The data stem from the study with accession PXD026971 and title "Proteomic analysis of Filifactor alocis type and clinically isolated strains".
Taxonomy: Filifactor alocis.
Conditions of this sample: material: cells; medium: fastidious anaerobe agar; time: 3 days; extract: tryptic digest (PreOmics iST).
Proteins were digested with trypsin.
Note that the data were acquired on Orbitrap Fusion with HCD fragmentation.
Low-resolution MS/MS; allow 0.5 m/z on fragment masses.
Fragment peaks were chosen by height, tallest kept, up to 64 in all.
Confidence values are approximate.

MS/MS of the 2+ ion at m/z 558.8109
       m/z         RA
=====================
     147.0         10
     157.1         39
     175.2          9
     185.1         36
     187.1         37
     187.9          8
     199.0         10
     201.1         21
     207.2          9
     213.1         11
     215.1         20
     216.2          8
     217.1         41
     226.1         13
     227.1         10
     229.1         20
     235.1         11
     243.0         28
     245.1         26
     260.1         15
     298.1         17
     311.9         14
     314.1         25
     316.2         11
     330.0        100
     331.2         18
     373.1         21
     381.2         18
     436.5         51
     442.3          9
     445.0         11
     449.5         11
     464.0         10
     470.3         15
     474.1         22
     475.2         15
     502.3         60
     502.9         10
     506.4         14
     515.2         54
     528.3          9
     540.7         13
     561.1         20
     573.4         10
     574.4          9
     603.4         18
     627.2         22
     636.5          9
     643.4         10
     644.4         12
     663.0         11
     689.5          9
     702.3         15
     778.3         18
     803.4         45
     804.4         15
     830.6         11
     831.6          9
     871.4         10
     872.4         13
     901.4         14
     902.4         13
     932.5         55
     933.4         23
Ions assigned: y1 at 147.0; y2 at 260.1; y3 at 373.1; y4 at 474.1; y5 at 603.4; y6 at 702.3; y7 at 803.4; y8 at 932.5; y9++ at 515.2; b2 at 185.1; b3 at 314.1; b6 at 643.4; a2 at 157.1; y7 isotope at 804.4; y8 isotope at 933.4
Peptide matches:
1) SPETVETLLK (confident, 99%)
Molecular formula: C49H85N11O18
Theoretical neutral mass: 1115.6074 Da
Precursor error: -0.1 ppm
Explained intensity: 31%
Backbone bonds with an ion: 9 of 9
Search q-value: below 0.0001
From protein: Uncharacterized protein (HMPREF0389_01431, D6GTJ3)
Protein's organism: Filifactor alocis
Observed mass: 1115.607 Da